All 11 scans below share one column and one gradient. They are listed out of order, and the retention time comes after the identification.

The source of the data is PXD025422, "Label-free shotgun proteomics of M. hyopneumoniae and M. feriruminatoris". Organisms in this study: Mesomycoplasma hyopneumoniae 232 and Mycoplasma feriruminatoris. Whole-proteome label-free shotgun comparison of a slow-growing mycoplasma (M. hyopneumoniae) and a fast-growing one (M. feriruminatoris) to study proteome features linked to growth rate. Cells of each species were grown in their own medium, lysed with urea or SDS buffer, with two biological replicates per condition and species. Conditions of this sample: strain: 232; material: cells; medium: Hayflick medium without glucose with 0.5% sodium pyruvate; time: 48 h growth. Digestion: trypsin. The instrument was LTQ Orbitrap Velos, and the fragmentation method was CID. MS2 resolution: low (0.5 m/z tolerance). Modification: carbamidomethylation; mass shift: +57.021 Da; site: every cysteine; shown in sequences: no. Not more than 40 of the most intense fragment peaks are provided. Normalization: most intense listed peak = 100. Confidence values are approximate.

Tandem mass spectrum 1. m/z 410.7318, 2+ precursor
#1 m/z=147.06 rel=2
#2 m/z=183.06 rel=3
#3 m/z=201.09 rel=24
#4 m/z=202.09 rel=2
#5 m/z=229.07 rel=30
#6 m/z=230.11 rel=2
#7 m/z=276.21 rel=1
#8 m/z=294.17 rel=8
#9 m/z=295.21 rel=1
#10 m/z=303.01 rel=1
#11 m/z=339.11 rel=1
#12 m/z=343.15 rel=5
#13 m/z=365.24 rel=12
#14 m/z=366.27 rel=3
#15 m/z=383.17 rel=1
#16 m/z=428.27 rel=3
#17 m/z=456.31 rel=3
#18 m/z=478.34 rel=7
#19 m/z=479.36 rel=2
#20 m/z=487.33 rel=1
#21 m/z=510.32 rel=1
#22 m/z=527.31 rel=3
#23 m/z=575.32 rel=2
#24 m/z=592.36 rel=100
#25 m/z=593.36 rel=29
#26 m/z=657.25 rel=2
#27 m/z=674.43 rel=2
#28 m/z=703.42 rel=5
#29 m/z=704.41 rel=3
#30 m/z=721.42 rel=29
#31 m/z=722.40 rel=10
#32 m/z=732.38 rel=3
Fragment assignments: 147.06 -> y1 +K | 294.17 -> y2 +F | 365.24 -> y3 +A | 478.34 -> y4 +L | 592.36 -> y5 +N | 721.42 -> y6 +E | 229.07 -> b2 +VE | 343.15 -> b3 +N | 456.31 -> b4 +L | 527.31 -> b5 +A | 674.43 -> b6 +F | 276.21 -> y2-H2O | 575.32 -> y5-NH3 | 703.42 -> y6-H2O | 510.32 -> b5-NH3 | 201.09 -> a2 | 428.27 -> a4 | 366.27 -> y3 13C | 479.36 -> y4 13C | 593.36 -> y5 13C | 722.40 -> y6 13C
Best match: VENLAFK [99%]
Elution time: 46.1 minutes

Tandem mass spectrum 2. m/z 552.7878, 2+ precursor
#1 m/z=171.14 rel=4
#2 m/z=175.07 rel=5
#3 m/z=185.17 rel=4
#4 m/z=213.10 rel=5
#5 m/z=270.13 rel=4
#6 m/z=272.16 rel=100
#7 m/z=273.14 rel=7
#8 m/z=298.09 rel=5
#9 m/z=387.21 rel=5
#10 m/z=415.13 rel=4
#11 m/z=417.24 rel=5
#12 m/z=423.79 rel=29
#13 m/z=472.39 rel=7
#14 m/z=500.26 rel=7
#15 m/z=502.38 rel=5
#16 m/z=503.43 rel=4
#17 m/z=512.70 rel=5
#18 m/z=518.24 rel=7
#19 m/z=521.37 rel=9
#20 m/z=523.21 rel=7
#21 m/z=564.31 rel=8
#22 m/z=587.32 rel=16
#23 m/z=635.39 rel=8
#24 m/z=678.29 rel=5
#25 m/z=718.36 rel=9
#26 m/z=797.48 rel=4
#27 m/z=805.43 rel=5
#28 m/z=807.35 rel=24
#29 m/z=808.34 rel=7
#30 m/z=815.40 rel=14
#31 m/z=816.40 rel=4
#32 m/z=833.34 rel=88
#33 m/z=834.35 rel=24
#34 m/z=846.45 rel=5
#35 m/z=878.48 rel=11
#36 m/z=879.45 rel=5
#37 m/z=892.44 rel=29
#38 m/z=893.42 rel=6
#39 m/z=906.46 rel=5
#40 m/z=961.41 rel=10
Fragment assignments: 175.07 -> y1 +R | 587.32 -> y5 | 892.44 -> y8 +SSM | 213.10 -> b2 +VL | 518.24 -> b5 +SSM | 833.34 -> b8 +SLD | 815.40 -> b8-H2O | 185.17 -> a2 | 272.16 -> y2 or a3 | 718.36 -> y6 or b7 | 834.35 -> b8 13C | 893.42 -> y8 13C
Best match: VLSSMSLDPR [99%]
Elution time: 56.8 minutes

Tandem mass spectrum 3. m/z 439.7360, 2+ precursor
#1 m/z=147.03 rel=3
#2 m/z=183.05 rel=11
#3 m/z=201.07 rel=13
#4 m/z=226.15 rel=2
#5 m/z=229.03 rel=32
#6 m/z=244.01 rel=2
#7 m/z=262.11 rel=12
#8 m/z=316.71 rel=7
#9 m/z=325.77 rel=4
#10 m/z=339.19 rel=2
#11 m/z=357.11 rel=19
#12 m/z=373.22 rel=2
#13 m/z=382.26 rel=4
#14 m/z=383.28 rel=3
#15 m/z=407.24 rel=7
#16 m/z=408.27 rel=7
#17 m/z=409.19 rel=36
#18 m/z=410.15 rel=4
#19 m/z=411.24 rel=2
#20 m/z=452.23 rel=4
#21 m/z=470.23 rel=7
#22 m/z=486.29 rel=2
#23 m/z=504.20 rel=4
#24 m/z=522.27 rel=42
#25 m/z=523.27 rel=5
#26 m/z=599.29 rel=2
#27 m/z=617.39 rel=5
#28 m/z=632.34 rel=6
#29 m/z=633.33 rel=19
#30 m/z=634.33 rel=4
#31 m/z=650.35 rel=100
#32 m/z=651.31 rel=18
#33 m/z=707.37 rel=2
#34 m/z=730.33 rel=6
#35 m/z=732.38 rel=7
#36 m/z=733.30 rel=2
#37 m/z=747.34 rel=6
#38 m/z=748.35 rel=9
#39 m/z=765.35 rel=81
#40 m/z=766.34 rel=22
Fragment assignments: 147.03 -> y1 +K | 262.11 -> y2 +D | 409.19 -> y3 +F | 522.27 -> y4 +L | 650.35 -> y5 +Q | 325.77 -> y5 2+ | 765.35 -> y6 +D | 229.03 -> b2 +ID | 357.11 -> b3 +Q | 470.23 -> b4 +L | 617.39 -> b5 +F | 732.38 -> b6 +D | 504.20 -> y4-H2O | 632.34 -> y5-H2O | 633.33 -> y5-NH3 | 747.34 -> y6-H2O | 748.35 -> y6-NH3 | 339.19 -> b3-H2O | 452.23 -> b4-H2O | 599.29 -> b5-H2O | 201.07 -> a2 | 410.15 -> y3 13C | 523.27 -> y4 13C | 634.33 -> y5-NH3 13C | 651.31 -> y5 13C | 733.30 -> b6 13C | 766.34 -> y6 13C
Best match: IDQLFDK [99%]
Elution time: 51.9 minutes

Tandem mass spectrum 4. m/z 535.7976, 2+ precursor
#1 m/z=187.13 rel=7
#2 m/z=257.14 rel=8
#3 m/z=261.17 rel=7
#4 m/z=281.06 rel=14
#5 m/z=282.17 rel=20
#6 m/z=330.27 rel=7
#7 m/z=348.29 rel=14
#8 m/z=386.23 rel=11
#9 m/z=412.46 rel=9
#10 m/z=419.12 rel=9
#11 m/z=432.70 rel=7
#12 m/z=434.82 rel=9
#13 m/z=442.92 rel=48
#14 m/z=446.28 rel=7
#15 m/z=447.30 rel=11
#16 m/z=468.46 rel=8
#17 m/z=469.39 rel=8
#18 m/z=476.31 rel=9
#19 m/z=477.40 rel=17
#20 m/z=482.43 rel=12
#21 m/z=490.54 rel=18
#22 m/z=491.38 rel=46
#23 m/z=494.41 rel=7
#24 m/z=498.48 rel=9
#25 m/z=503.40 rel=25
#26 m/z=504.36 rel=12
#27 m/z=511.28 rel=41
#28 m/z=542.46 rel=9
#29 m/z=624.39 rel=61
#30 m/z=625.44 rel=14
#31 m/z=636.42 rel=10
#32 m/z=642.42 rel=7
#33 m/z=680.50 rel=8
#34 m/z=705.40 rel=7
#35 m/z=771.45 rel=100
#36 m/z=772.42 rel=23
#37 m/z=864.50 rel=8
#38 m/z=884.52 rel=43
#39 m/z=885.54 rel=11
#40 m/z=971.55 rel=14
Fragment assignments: 348.29 -> y3 +NSK | 511.28 -> y4 +Y | 624.39 -> y5 +L | 771.45 -> y6 +F | 386.23 -> y6 2+ | 884.52 -> y7 +I | 442.92 -> y7 2+ | 971.55 -> y8 +S | 187.13 -> b2 +VS | 447.30 -> b4 +IF | 330.27 -> y3-H2O | 494.41 -> y4-NH3 | 477.40 -> y8-H2O 2+ | 282.17 -> b3-H2O | 542.46 -> b5-H2O | 705.40 -> b6-H2O | 625.44 -> y5 13C | 772.42 -> y6 13C | 885.54 -> y7 13C
Best match: VSIFLYNSK [99%]
Elution time: 72.8 minutes

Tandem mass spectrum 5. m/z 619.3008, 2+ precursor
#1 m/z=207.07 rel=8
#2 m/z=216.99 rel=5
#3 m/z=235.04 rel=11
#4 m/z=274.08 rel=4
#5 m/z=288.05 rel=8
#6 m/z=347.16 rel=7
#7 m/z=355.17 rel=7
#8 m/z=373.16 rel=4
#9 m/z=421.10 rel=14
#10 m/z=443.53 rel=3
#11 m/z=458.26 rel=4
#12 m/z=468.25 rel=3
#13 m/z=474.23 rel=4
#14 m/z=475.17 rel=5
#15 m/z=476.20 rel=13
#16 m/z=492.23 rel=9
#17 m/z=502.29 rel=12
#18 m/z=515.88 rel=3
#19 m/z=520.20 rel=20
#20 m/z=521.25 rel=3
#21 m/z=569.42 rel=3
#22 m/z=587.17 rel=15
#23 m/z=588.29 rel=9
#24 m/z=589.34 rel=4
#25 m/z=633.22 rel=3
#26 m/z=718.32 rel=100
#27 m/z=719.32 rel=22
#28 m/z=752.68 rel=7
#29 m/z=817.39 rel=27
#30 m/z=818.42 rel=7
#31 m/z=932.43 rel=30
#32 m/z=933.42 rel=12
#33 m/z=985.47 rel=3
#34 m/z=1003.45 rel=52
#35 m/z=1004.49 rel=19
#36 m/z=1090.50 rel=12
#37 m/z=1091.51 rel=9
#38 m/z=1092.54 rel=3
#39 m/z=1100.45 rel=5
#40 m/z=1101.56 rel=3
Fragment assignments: 347.16 -> y3 +AEK | 476.20 -> y4 +E | 718.32 -> y6 +LE | 817.39 -> y7 +V | 932.43 -> y8 +D | 1003.45 -> y9 +A | 1090.50 -> y10 +S | 235.04 -> b2 +FS | 421.10 -> b4 +AD | 520.20 -> b5 +V | 633.22 -> b6 +L | 587.17 -> y5-H2O | 985.47 -> y9-H2O | 216.99 -> b2-H2O | 288.05 -> b3-H2O | 207.07 -> a2 | 492.23 -> a5 | 502.29 -> y9 2+ or b5-H2O | 521.25 -> b5 13C | 719.32 -> y6 13C | 818.42 -> y7 13C | 933.42 -> y8 13C | 1004.49 -> y9 13C
Best match: FSADVLEEAEK [99%]
Elution time: 66.3 minutes

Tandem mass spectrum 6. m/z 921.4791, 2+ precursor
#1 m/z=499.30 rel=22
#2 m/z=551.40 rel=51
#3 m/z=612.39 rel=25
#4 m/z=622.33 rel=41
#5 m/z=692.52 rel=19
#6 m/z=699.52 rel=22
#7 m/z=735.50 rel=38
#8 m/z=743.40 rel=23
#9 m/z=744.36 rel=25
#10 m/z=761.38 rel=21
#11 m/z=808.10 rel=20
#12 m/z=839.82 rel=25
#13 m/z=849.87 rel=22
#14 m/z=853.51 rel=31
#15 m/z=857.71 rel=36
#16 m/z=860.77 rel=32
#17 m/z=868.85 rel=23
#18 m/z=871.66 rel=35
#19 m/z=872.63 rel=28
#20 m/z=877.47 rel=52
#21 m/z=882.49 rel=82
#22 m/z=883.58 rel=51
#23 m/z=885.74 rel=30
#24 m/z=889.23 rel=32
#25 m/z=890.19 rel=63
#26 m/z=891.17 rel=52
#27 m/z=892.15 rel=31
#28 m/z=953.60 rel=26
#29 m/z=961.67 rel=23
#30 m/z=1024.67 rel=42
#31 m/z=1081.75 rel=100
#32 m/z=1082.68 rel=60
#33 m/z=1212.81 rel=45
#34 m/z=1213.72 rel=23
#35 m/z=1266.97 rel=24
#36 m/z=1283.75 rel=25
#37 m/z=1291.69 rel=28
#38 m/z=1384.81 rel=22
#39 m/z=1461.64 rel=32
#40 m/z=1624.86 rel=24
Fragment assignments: 551.40 -> y5 | 622.33 -> y6 +A | 735.50 -> y7 +L | 882.49 -> y8 +F | 953.60 -> y9 +A | 1024.67 -> y10 +A | 1081.75 -> y11 +G | 1212.81 -> y12 +M | 1283.75 -> y13 +A | 1384.81 -> y14 +T | 808.10 -> y16 2+ +ET | 761.38 -> b7 | 889.23 -> b9 +GA | 1291.69 -> b13 | 1461.64 -> b15 +GL | 1624.86 -> b16 +Y | 612.39 -> b6-H2O | 744.36 -> b7-NH3 | 743.40 -> b7-H2O or y15 2+ | 883.58 -> y8 13C | 1082.68 -> y11 13C | 1213.72 -> y12 13C
Best match: NIETTAMGAAFLAGLYAK [99%]
Elution time: 109.1 minutes

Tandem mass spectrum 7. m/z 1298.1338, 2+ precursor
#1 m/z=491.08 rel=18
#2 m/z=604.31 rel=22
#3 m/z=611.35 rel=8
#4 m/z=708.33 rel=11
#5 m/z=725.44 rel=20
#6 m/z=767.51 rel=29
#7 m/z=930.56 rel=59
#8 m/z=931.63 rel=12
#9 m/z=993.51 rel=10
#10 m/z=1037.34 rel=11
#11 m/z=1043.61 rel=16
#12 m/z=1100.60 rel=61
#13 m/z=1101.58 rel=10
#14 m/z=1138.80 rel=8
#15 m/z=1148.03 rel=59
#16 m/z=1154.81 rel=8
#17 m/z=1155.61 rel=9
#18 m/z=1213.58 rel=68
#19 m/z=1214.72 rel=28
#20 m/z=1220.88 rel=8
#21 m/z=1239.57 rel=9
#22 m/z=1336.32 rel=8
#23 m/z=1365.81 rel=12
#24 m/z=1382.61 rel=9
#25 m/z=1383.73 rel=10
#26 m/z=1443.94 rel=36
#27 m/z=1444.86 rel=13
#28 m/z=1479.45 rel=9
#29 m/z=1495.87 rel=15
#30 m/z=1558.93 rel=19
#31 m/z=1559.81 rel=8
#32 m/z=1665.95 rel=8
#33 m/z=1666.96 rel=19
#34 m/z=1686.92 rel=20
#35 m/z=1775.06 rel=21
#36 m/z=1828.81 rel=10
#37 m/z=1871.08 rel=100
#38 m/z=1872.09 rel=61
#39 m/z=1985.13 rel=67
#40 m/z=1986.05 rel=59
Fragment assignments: 491.08 -> y4 | 604.31 -> y5 +L | 767.51 -> y6 +Y | 930.56 -> y7 +Y | 1043.61 -> y8 +L | 1100.60 -> y9 +G | 1213.58 -> y10 +L | 1443.94 -> y12 +MV | 1558.93 -> y13 +D | 1686.92 -> y14 +Q | 1871.08 -> y16 +PS | 1985.13 -> y17 +N | 1148.03 -> y20 2+ +PIV | 611.35 -> b6 | 725.44 -> b7 +N | 1037.34 -> b10 +PSQ | 1382.61 -> b13 +DMV | 1495.87 -> b14 +L | 1665.95 -> b16 +GL | 1828.81 -> b17 +Y | 1138.80 -> y20-H2O 2+ | 708.33 -> b7-NH3 | 1365.81 -> b13-NH3 | 931.63 -> y7 13C | 1101.58 -> y9 13C | 1214.72 -> y10 13C | 1444.86 -> y12 13C | 1559.81 -> y13 13C | 1872.09 -> y16 13C | 1986.05 -> y17 13C
Best match: DGEPIVNPSQDMVLGLYYLSQEK [99%]
Elution time: 116.7 minutes

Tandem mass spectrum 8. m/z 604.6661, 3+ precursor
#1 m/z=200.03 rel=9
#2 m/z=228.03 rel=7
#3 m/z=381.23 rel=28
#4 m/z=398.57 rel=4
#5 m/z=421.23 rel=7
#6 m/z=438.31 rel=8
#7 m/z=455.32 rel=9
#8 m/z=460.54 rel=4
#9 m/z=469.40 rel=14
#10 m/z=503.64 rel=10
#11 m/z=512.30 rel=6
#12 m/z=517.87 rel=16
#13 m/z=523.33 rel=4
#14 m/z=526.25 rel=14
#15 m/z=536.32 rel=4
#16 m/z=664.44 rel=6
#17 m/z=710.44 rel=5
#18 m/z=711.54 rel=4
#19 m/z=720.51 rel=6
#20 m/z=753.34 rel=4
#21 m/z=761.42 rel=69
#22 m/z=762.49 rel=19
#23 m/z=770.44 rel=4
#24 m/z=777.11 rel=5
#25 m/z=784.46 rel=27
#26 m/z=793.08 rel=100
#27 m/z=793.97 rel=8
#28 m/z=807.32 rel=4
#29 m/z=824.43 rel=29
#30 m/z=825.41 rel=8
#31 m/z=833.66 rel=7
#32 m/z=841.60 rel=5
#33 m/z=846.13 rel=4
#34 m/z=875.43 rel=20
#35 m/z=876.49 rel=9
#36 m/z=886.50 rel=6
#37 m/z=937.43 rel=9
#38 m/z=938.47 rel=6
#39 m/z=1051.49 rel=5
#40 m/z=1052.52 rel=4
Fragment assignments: 536.32 -> y4 | 664.44 -> y5 +Q | 761.42 -> y6 +P | 381.23 -> y6 2+ | 875.43 -> y7 +N | 438.31 -> y7 2+ | 793.08 -> y14 2+ | 228.03 -> b2 +NI | 753.34 -> b7 | 937.43 -> b9 +AL | 469.40 -> b9 2+ | 1051.49 -> b10 +N | 526.25 -> b10 2+ | 720.51 -> b13 2+ +PQY | 777.11 -> b14 2+ +I | 833.66 -> b15 2+ +L | 807.32 -> b8-NH3 | 200.03 -> a2 | 824.43 -> b8 or b15-H2O 2+ | 762.49 -> y6 13C | 876.49 -> y7 13C | 938.47 -> b9 13C | 1052.52 -> b10 13C
Best match: NISMHVAALNPQYILK [99%]
Elution time: 81.6 minutes

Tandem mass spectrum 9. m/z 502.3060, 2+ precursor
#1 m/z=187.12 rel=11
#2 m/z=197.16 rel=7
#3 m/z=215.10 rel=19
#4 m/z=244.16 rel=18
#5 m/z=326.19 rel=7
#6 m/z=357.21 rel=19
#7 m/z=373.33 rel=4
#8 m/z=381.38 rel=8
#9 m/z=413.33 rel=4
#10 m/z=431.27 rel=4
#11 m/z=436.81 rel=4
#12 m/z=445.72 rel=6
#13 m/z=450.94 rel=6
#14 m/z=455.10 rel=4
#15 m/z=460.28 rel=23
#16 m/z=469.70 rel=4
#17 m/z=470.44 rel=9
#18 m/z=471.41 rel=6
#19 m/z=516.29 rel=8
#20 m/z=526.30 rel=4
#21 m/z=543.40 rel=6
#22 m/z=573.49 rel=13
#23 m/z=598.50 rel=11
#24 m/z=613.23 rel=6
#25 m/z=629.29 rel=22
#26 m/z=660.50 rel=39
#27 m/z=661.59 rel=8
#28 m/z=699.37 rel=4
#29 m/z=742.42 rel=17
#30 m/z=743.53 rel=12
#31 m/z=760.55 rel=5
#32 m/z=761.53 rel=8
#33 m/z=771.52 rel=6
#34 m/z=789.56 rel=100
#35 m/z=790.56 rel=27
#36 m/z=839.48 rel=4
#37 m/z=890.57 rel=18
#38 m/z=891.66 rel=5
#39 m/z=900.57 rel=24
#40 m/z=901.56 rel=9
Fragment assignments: 373.33 -> y3 +LLK | 460.28 -> y4 +S | 573.49 -> y5 +I | 660.50 -> y6 +S | 789.56 -> y7 +E | 890.57 -> y8 +T | 445.72 -> y8 2+ | 215.10 -> b2 +LT | 431.27 -> b4 +ES | 771.52 -> y7-H2O | 436.81 -> y8-H2O 2+ | 197.16 -> b2-H2O | 326.19 -> b3-H2O | 413.33 -> b4-H2O | 526.30 -> b5-H2O | 839.48 -> b8-H2O | 187.12 -> a2 | 516.29 -> a5 | 661.59 -> y6 13C | 790.56 -> y7 13C | 891.66 -> y8 13C
Best match: LTESISLLK [95%]
Elution time: 65.9 minutes

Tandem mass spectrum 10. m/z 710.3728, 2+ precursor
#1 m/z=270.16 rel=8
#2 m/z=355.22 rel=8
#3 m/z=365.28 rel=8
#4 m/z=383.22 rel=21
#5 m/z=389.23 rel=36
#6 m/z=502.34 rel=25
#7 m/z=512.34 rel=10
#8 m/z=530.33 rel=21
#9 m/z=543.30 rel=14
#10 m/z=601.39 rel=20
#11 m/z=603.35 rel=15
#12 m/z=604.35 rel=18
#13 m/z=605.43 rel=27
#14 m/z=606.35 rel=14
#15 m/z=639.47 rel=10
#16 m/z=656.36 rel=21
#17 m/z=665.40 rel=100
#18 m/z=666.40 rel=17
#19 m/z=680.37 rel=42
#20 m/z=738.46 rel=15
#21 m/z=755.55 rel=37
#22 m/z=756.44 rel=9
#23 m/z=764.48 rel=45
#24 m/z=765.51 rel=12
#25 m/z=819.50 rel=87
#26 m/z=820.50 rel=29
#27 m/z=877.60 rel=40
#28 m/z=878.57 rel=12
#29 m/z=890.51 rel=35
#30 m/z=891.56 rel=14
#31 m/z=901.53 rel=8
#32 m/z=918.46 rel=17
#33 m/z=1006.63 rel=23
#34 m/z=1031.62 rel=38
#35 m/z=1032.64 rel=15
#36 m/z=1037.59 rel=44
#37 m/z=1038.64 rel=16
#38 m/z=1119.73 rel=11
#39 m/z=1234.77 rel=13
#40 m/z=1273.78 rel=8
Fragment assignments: 389.23 -> y3 +NQK | 502.34 -> y4 +I | 665.40 -> y5 +Y | 764.48 -> y6 +V | 877.60 -> y7 +L | 1006.63 -> y8 +E | 1119.73 -> y9 +L | 1234.77 -> y10 +D | 543.30 -> b5 | 656.36 -> b6 +L | 755.55 -> b7 +V | 918.46 -> b8 +Y | 1031.62 -> b9 +I | 1273.78 -> b11 +NQ | 738.46 -> b7-NH3 | 901.53 -> b8-NH3 | 666.40 -> y5 13C | 756.44 -> b7 13C | 765.51 -> y6 13C | 878.57 -> y7 13C | 1032.64 -> b9 13C
Best match: NADLELVYINQK [90%]
Elution time: 72.2 minutes

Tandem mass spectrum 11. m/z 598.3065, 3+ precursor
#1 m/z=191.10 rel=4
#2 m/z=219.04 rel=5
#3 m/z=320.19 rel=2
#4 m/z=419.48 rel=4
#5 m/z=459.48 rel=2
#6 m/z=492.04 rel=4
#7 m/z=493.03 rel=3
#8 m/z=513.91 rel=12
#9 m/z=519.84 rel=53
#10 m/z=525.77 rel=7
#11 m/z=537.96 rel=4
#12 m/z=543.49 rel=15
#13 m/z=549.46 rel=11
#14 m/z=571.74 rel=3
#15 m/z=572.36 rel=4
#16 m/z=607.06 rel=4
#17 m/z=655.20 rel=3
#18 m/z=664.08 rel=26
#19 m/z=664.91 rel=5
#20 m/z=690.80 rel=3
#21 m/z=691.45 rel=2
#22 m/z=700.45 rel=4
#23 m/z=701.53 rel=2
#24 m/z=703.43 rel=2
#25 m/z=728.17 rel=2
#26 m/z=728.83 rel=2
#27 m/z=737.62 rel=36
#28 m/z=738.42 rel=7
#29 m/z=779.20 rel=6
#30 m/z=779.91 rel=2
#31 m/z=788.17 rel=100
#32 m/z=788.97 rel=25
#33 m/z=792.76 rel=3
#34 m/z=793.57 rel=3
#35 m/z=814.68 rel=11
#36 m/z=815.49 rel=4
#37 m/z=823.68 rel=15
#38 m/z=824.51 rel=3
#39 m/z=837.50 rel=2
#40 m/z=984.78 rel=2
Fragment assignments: 700.45 -> y6 | 837.50 -> y7 +H | 419.48 -> y7 2+ | 607.06 -> y10 2+ +DIF | 664.08 -> y11 2+ +N | 737.62 -> y12 2+ +F | 788.17 -> y13 2+ +T | 525.77 -> y13 3+ | 823.68 -> y14 2+ +A | 219.04 -> b2 +FA | 320.19 -> b3 +T | 519.84 -> y13-H2O 3+ | 543.49 -> y14-H2O 3+ | 191.10 -> a2 | 549.46 -> y9 2+ or y14 3+ | 814.68 -> y14-H2O 2+ or b14-H2O 2+ | 701.53 -> y6 13C
Best match: FATFNDIFHTNQPLK [99%]
Elution time: 84.4 minutes